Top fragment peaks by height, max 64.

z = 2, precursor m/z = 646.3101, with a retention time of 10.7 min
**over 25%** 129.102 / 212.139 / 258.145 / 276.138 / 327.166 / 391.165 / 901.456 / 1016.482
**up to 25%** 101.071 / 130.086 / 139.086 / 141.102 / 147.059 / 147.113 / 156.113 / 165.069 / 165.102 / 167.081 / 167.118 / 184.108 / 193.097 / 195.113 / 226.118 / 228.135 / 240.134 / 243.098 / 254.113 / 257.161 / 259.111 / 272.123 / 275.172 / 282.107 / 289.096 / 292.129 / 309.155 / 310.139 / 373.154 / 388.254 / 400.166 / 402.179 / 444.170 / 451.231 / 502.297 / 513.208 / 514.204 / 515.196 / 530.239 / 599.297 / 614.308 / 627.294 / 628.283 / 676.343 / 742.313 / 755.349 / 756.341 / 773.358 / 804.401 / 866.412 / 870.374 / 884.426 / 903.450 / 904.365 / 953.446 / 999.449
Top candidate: M(ox)KDPQC(pam)NLQK - high
Theoretical neutral mass: 1290.6060 Da | Mass error: -0.3 ppm | Bond coverage: 8 of 9 | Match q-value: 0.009 | Source protein: NACHT, LRR and PYD domains-containing protein 3 (Nlrp3, Q8R4B8) | Protein's organism: Mus musculus | Precursor neutral mass: 1290.606 Da | Residues whose order the peaks leave open: M1-K2
Peak annotations:
901.456 y7
129.102 y1-H2O
212.139 b2-CH4SO
276.138 b2
391.165 b3
327.166 b3-CH4SO
258.145 y2-NH3
1016.482 y8
676.343 y5
226.118 int PQ
147.113 y1
627.294 int PQC(pam)NL
101.071 immonium Q
514.204 int PQC(pam)N
130.086 y1-NH3
275.172 y2
257.161 y2-H2O
451.231 y7^2+
884.426 y7-NH3
614.308 precursor-CH4SO^2+
502.297 y4
755.349 int PQC(pam)NLQ
400.166 int PQC(pam)
388.254 y3
402.179 int C(pam)NL
289.096 int C(pam)N
373.154 b3-H2O
904.365 b7
804.401 y6
953.446 b8-CH4SO
228.135 int NL
444.170 b7-NH3^2+
259.111 b2-NH3
530.239 int QC(pam)NL

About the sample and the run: Taxon: Mus musculus. Digestion enzyme: trypsin. Data were collected with HCD fragmentation on Q Exactive HF.